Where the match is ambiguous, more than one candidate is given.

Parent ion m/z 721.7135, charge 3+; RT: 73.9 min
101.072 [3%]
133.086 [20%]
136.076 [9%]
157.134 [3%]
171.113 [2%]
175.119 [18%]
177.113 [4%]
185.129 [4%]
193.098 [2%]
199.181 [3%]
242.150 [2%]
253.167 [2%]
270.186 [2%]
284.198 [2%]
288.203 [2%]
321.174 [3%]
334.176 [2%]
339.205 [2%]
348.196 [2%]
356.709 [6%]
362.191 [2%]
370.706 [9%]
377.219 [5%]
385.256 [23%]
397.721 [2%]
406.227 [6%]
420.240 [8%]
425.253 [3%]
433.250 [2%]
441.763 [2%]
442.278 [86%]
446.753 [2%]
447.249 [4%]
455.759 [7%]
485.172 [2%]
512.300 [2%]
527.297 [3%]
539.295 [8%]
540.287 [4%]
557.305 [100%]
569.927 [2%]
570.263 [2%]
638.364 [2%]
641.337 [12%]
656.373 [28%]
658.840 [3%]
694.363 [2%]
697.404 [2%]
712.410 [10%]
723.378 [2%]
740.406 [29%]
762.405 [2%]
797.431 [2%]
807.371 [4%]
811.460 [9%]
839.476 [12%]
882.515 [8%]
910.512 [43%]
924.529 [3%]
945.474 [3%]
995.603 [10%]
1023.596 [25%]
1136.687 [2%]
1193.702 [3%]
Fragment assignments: y1 175.12 | y2 288.20 | y3 385.26 | y4 442.28 | y5 557.31 | y6 656.37 | y7 807.37 | b4 527.30 | b5 641.34 | b5++ 321.17 | b6 740.41 | b6++ 370.71 | b7 839.48 | b7++ 420.24 | b8 910.51 | b8++ 455.76 | b9 1023.60 | b9++ 512.30 | b10 1136.69 | b11 1193.70 | y4-NH3 425.25 | y5-H2O 539.30 | y6-H2O 638.36 | b2-NH3 253.17 | b6-NH3 723.38 | b6-NH3++ 362.19 | b8-H2O++ 446.75 | b8-NH3++ 447.25 | a6 712.41 | a8 882.52 | a9 995.60 | internal-AL-CO 157.13 | internal-VA 171.11 | internal-AL 185.13 | internal-VAL 284.20 | internal-LGY 334.18 | internal-LGYC[Trioxidation] 485.17 | imm(Q) 101.07 | imm(Y) 136.08
Peptide call: LRQENVVALLGYC[Trioxidation]VDGPLR (0.90)
Modifications: trioxidation on C13; Precursor mass error: +1.5 ppm; Intensity explained: 84%; Bonds covered: 15 of 18; Residues whose order the peaks leave open: L1-E4

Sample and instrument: The sample derives from Arabidopsis thaliana. Sample conditions: material: immunoprecipitated protein; extract: immunoprecipitation, tryptic digest. Digestion: trypsin. Acquired on Q Exactive HF with HCD.